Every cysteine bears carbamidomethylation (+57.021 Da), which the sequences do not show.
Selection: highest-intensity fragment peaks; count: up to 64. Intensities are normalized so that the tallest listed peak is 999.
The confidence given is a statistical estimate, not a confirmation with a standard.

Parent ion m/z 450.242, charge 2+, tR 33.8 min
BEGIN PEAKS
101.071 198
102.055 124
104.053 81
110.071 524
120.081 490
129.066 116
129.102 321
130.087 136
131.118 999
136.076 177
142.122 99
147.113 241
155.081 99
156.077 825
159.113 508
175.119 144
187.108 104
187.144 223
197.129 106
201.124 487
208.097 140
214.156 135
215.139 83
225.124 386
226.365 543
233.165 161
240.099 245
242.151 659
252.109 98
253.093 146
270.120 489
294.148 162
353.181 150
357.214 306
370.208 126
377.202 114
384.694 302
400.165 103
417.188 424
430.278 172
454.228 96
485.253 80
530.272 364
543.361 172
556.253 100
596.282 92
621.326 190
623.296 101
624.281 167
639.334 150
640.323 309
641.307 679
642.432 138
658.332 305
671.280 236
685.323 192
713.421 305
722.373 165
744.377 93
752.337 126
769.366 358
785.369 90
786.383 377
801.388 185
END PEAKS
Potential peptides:
#1 LQQLFNH	99%
PTMs: none | Explained intensity: 43% | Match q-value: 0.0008 | Cleavage: one end was not made by the enzyme | Order not fixed by the main ion series: none
Marked peaks: [(156.077, "y1"), (641.307, "y5-NH3"), (242.151, "b2"), (110.071, "imm. H"), (120.081, "imm. F"), (270.120, "y2"), (417.188, "y3"), (225.124, "b2-NH3"), (786.383, "y6"), (530.272, "y4"), (769.366, "y6-NH3"), (658.332, "y5"), (101.071, "imm. Q"), (353.181, "b3-NH3"), (253.093, "y2-NH3"), (214.156, "a2"), (370.208, "b3"), (400.165, "y3-NH3"), (252.109, "y2-H2O")]

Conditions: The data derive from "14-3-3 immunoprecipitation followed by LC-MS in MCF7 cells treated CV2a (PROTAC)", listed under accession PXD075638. Source organism: Homo sapiens. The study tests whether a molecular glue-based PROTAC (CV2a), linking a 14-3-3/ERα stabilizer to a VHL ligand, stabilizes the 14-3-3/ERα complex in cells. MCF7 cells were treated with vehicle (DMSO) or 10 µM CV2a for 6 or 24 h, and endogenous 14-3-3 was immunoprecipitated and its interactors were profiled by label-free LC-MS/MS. Recorded for this sample: strain: MCF7; material: cells; extract: pan-14-3-3 immunoprecipitation. Proteins were digested with trypsin. Note that the data were acquired on Orbitrap Exploris 480 with HCD fragmentation.